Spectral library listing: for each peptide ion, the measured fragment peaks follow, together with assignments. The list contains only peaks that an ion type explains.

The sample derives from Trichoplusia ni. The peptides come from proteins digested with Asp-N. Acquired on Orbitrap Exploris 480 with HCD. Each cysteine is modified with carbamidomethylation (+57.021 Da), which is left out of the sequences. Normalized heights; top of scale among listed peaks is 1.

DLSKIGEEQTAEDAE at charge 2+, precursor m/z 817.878
130.050, 0.21 (y1-H2O)
145.097, 0.14 (internal TA-CO)
148.060, 0.93 (y1)
159.077, 0.16 (internal GE-CO)
173.093, 0.13 (internal TA)
187.071, 0.35 (internal GE)
201.087, 0.26 (y2-H2O)
201.123, 1.00 (a2)
216.135, 0.50 (internal SK)
219.098, 0.66 (y2)
229.119, 0.37 (b2)
316.115, 0.53 (y3-H2O)
417.161, 0.24 (internal TAED)
542.270, 0.17 (b10-H2O 2+)
551.278, 0.27 (b10 2+)
557.329, 0.40 (b5)
872.435, 0.22 (b8)
1000.494, 0.38 (b9)
1101.545, 0.16 (b10)
1172.582, 0.20 (b11)
Est. probability: 0.99

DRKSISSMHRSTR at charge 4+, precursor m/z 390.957
175.119, 0.14 (y1)
255.108, 0.08 (b2-NH3)
386.704, 0.13 (precursor-NH3 4+)
386.951, 0.11 (precursor-NH3 4+ isotope)
394.204, 0.16 (y6 2+)
400.231, 0.14 (b3)
437.720, 0.26 (y7 2+)
472.232, 0.11 (y8-H2O 2+)
481.236, 1.00 (y8 2+)
537.776, 0.14 (y9 2+)
Est. probability: 0.99

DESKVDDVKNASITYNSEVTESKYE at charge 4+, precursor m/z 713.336
136.076, 0.77 (imm(Y))
148.061, 0.24 (y1)
173.129, 0.12 (internal SI-CO)
183.113, 0.12 (internal SI-H2O)
186.088, 0.12 (internal NA)
198.124, 0.13 (internal SK-H2O)
201.123, 0.21 (internal SI)
216.134, 0.74 (internal SK)
217.082, 0.29 (a2)
231.098, 0.13 (internal TE)
237.123, 0.12 (internal TY-CO)
245.076, 0.12 (b2)
265.118, 0.12 (internal TY)
311.125, 0.25 (y2)
331.127, 0.11 (internal NSE)
379.164, 0.10 (internal TYN)
439.218, 0.14 (y3)
442.196, 0.09 (b4-H2O)
446.225, 0.19 (internal TESK)
526.251, 0.43 (y4)
559.273, 0.17 (b5)
637.278, 0.10 (y5-H2O)
655.298, 0.27 (y5)
674.305, 0.18 (b6)
701.352, 0.10 (b13 2+)
742.867, 0.30 (b14-H2O 2+)
756.341, 1.00 (y6)
789.326, 0.30 (b7)
824.891, 0.18 (b15-NH3 2+)
833.405, 0.18 (b15 2+)
855.414, 0.30 (y7)
860.405, 0.12 (a8)
888.403, 0.32 (b8)
890.424, 0.20 (b16 2+)
924.943, 0.10 (b17-H2O 2+)
925.439, 0.15 (b17-NH3 2+)
933.950, 0.12 (b17 2+)
989.462, 0.15 (b18-H2O 2+)
1016.491, 0.10 (b9)
1071.494, 0.12 (y9)
Est. probability: 0.99

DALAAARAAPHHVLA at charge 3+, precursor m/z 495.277
159.077, 1.00 (a2)
185.128, 0.06 (y2-H2O)
187.071, 0.53 (b2)
203.139, 0.06 (y2)
272.160, 0.03 (a3)
300.156, 0.15 (b3)
350.218, 0.03 (internal HVL)
371.196, 0.04 (b4)
439.266, 0.10 (y4)
521.802, 0.03 (y10 2+)
557.318, 0.14 (y11 2+)
584.328, 0.04 (y12-NH3 2+)
591.810, 0.03 (b12 2+)
592.836, 0.35 (y12 2+)
649.380, 0.14 (y13 2+)
673.380, 0.04 (y6)
1045.553, 0.06 (b11)
Est. probability: 0.98